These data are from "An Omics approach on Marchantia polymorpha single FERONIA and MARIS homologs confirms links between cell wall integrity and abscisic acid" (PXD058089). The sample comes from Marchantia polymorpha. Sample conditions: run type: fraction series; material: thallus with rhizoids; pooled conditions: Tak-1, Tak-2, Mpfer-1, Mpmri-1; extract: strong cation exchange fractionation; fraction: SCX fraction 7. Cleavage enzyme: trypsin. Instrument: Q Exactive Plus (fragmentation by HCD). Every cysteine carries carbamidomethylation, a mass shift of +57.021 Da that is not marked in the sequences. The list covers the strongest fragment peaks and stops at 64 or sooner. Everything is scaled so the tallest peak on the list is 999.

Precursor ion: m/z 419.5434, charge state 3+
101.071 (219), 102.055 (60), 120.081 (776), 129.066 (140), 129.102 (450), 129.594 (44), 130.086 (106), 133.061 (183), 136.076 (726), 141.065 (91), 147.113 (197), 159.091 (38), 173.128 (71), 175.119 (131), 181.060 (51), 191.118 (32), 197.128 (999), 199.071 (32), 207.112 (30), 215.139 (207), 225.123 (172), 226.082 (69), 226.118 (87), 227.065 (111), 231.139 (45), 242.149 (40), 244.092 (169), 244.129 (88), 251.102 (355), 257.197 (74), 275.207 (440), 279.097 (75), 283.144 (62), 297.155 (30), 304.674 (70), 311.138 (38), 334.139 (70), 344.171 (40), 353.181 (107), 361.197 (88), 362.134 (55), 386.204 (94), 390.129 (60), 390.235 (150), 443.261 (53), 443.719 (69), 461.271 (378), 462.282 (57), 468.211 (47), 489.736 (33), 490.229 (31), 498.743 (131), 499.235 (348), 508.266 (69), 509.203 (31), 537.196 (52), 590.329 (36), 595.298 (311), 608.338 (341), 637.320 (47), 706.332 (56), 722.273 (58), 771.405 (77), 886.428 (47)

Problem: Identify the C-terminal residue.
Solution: K, lysine.

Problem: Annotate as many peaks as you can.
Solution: imm(Q) (101.071), a1 (102.055), imm(F) (120.081), y1-H2O (129.102), y2-NH3 2+ (129.594), y1-NH3 (130.086), imm(Y) (136.076), y1 (147.113), a2 (215.139), b2-H2O (225.123), y4 2+ (231.139), internal LQ (242.149), internal QD (244.092), internal DK (244.129), internal DY-CO (251.102), y2-H2O (257.197), y2 (275.207), internal DY (279.097), internal YF-CO (283.144), y5 2+ (304.674), internal YF (311.138), internal FAD (334.139), b3-H2O (353.181), y6 2+ (386.204), y3 (390.235), y4-H2O (443.261), y7 2+ (443.719), y4 (461.271), b4-H2O (468.211), y8-H2O 2+ (498.743), y8-NH3 2+ (499.235), y5-H2O (590.329), y5 (608.338), y6 (771.405), y7 (886.428)

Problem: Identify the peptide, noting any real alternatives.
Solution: ELQDYFADKK
Conf.: 0.99

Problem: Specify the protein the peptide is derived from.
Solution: Uncharacterized protein (AXG93_1864s1100, A0A176WR26), residues 84 to 93; number of other genes with the same peptide: 1.

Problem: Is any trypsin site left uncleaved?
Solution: The count is 1, after K9.

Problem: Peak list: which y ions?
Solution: y1, y2, y3, y4, y5, y6 and y7.

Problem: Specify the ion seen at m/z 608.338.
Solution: It is y5 at m/z 608.338: the last 5 residues (FADKK), charge 1+.